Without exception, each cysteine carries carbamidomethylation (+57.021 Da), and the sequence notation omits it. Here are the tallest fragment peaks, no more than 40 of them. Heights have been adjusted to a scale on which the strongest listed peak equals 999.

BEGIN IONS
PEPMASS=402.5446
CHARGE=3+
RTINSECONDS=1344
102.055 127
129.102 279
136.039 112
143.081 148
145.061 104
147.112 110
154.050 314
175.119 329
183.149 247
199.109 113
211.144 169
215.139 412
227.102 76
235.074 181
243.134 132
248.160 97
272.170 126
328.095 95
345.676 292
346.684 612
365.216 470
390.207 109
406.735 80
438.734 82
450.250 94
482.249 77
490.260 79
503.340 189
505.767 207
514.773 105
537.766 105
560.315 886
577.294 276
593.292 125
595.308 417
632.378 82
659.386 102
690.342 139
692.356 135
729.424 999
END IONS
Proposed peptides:
- LESM(+15.99)PESIKR (0.99)
Modifications: oxidation on M4
Share of listed intensity explained: 34%
Backbone bonds with an ion: 5 of 9
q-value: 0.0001
Residues the ladder does not order: L1-E2, E6-K9
Annotation: 729.424 (y6), 365.216 (y6++), 215.139 (a2), 175.119 (y1), 243.134 (b2), 102.055 (Imm-E), 537.766 (y9-H2O++), 450.250 (y8-CH4SO++), 632.378 (y5), 438.734 (y7++), 406.735 (y7-CH4SO++), 482.249 (y8++)

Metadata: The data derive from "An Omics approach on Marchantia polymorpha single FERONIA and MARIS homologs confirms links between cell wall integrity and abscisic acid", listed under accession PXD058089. The sample material stems from Marchantia polymorpha. Experimental condition: run type: fraction series; material: thallus with rhizoids; pooled conditions: Tak-1, Tak-2, Mpfer-1, Mpmri-1; extract: strong cation exchange fractionation; fraction: SCX fraction 7. Enzyme used for proteolysis: trypsin. For these measurements the instrument was Q Exactive Plus and fragmentation was done by HCD.